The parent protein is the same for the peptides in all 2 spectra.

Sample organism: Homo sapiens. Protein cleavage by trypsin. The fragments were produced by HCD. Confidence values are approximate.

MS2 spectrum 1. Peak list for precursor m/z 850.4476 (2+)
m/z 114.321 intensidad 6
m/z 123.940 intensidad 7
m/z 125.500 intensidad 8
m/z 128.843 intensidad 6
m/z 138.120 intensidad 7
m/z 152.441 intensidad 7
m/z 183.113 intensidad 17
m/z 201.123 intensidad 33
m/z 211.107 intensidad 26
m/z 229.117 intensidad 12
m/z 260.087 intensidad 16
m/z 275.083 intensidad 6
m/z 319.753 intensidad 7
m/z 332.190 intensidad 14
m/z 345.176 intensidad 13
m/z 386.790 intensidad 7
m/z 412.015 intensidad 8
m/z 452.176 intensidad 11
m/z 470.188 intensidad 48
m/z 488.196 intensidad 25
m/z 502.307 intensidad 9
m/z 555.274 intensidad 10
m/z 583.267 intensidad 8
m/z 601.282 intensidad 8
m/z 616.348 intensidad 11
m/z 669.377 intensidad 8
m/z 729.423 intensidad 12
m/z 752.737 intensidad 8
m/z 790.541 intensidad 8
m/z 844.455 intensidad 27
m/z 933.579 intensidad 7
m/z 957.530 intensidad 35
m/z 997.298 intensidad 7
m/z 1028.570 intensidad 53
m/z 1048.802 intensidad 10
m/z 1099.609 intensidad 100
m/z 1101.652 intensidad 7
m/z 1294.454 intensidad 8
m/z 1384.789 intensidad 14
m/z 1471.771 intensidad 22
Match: [Acetyl]-SVSDGIAALDLNAVANK
Chance of being right: 99%
Not ruled out: nothing close
Assigned peaks: y_11 at 1099.609, y_10 at 1028.570, b_5-H2O at 470.188, y_9 at 957.530, a_2 at 201.123, y_8 at 844.455, b_2-H2O at 211.107, b_5 at 488.196, y_15 at 1471.771, SDG internal at 260.087, y_3 at 332.190, y_7 at 729.423, b_2 at 229.117, y_6 at 616.348, b_6 at 601.282, b_6-H2O at 583.267

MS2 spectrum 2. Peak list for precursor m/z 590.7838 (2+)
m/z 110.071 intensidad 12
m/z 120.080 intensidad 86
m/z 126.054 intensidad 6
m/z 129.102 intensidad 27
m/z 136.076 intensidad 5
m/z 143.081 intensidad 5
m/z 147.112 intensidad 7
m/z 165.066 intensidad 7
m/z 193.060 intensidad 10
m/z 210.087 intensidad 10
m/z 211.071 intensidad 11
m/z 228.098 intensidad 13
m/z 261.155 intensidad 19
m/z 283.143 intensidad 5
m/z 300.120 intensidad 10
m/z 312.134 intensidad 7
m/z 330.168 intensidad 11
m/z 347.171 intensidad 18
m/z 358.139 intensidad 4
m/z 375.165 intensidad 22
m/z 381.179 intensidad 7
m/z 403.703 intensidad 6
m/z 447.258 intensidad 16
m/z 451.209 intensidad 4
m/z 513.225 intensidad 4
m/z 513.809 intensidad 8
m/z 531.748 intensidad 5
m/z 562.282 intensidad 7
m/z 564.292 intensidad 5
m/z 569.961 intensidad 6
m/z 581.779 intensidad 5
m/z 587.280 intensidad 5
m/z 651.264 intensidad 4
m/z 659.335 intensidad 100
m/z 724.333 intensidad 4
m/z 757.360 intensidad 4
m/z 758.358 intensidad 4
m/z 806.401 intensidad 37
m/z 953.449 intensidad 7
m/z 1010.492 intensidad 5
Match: [Acetyl]-QGFFPDSVNK
Chance of being right: 99%
Not ruled out: nothing close
Assigned peaks: y_6 at 659.335, Imm-F at 120.080, y_7 at 806.401, y_1-H2O at 129.102, b_3 at 375.165, y_2 at 261.155, a_3 at 347.171, y_4 at 447.258, b_2 at 228.098, y_6++ at 330.168, b_2-NH3 at 211.071, b_2-H2O at 210.087, PDS internal at 300.120, y_5 at 562.282, y_1 at 147.112, y_7++ at 403.703, p-H2O++ at 581.779, a_1 at 143.081, y_9 at 1010.492, PDSVN internal at 513.225, b_3-NH3 at 358.139

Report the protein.
Apolipoprotein B-100 (APOB, P04114).